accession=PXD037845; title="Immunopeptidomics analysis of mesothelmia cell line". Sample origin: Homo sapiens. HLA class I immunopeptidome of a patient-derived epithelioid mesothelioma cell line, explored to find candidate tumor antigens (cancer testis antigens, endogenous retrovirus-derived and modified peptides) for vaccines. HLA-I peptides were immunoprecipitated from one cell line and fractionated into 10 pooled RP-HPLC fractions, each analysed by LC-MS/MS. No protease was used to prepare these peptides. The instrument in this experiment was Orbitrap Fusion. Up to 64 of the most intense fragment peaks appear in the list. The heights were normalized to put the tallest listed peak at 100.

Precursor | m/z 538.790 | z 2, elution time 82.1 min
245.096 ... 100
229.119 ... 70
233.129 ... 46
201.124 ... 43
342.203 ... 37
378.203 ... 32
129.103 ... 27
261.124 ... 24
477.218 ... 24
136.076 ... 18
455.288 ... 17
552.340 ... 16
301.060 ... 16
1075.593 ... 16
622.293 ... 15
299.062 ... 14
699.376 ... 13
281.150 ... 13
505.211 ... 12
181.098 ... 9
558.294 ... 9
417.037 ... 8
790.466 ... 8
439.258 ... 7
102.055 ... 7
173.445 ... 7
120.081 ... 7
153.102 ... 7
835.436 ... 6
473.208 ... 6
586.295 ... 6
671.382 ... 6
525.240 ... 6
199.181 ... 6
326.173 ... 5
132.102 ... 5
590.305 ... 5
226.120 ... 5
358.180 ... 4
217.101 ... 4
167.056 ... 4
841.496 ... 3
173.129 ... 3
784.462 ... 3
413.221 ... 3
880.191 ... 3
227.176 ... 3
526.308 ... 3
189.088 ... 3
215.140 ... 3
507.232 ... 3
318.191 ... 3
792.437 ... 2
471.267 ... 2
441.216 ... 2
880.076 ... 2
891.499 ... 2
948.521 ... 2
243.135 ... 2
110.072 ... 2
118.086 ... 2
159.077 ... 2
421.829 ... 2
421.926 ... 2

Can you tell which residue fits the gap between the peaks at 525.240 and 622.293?
That is a gap of 97.053, so it matches proline (P) (residue mass 97.053).

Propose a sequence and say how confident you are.
VEILPM(+15.99)PYV (99%)

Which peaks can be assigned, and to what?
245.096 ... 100 [none]
229.119 ... 70 [b2]
233.129 ... 46 [none]
201.124 ... 43 [a2]
342.203 ... 37 [b3]
378.203 ... 32 [y3]
129.103 ... 27 [none]
261.124 ... 24 [none]
477.218 ... 24 [none]
136.076 ... 18 [Y immonium]
455.288 ... 17 [b4]
552.340 ... 16 [b5]
301.060 ... 16 [none]
1075.593 ... 16 [none]
622.293 ... 15 [y5]
299.062 ... 14 [none]
699.376 ... 13 [b6]
281.150 ... 13 [y2]
505.211 ... 12 [int(PM(+15.99)PY)]
181.098 ... 9 [none]
558.294 ... 9 [y5-CH4SO]
417.037 ... 8 [none]
790.466 ... 8 [none]
439.258 ... 7 [none]
102.055 ... 7 [E immonium]
173.445 ... 7 [none]
120.081 ... 7 [none]
153.102 ... 7 [none]
835.436 ... 6 [none]
473.208 ... 6 [none]
586.295 ... 6 [none]
671.382 ... 6 [a6]
525.240 ... 6 [y4]
199.181 ... 6 [none]
326.173 ... 5 [none]
132.102 ... 5 [none]
590.305 ... 5 [none]
226.120 ... 5 [none]
358.180 ... 4 [int(LPM(+15.99))]
217.101 ... 4 [none]
167.056 ... 4 [none]
841.496 ... 3 [none]
173.129 ... 3 [none]
784.462 ... 3 [y7-CH4SO]
413.221 ... 3 [none]
880.191 ... 3 [none]
227.176 ... 3 [none]
526.308 ... 3 [none]
189.088 ... 3 [none]
215.140 ... 3 [none]
507.232 ... 3 [y4-H2O]
318.191 ... 3 [none]
792.437 ... 2 [none]
471.267 ... 2 [int(ILPM(+15.99))]
441.216 ... 2 [none]
880.076 ... 2 [none]
891.499 ... 2 [none]
948.521 ... 2 [none]
243.135 ... 2 [none]
110.072 ... 2 [none]
118.086 ... 2 [y1]
159.077 ... 2 [none]
421.829 ... 2 [none]
421.926 ... 2 [none]

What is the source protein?
Chondroitin sulfate glucuronyltransferase (CHPF2, Q9P2E5), residues 475 to 483.

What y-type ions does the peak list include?
y1, y2, y3, y4 and y5.